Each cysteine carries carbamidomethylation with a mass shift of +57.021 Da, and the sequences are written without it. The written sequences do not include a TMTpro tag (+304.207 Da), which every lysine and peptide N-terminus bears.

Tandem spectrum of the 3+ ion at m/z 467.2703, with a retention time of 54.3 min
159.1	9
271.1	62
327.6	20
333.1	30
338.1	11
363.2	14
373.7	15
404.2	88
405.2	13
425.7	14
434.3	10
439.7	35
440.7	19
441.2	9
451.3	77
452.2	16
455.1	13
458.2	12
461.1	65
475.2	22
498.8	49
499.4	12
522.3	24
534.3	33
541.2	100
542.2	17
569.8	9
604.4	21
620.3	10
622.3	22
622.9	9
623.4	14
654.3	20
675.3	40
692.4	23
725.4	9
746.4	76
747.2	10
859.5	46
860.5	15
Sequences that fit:
1) EIGAALHAASR (99%)
PTMs: only the fixed ones; Elemental formula: C54[13C]7H103N17[15N]2O18; Calculated monoisotopic mass: 1398.7904 Da; Mass error: -0.9 ppm; Share of listed intensity explained: 63%; Bonds covered: 8 of 10; Protein's organism: Streptomyces formicae; Precursor neutral mass: 1398.789 Da
Peak annotations:
mz,ion
333.1,y3
404.2,y4
541.2,y5
271.1,y5++
654.3,y6
327.6,y6++
725.4,y7
363.2,y7++
434.3,b1
604.4,b3
675.3,b4
746.4,b5
373.7,b5++
859.5,b6
498.8,b7++
534.3,b8++
569.8,b9++
405.2,y4 isotope
542.2,y5 isotope
747.2,b5 isotope
860.5,b6 isotope

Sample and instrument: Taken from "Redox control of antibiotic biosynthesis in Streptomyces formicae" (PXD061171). The material is from Streptomyces formicae. Sample details: material: whole-cell biomass; medium: SFM agar; time: 5 days growth. The sample was digested using trypsin. Mass spectrometer Orbitrap Eclipse, fragmentation CID. Fragment tolerance: 0.5 m/z.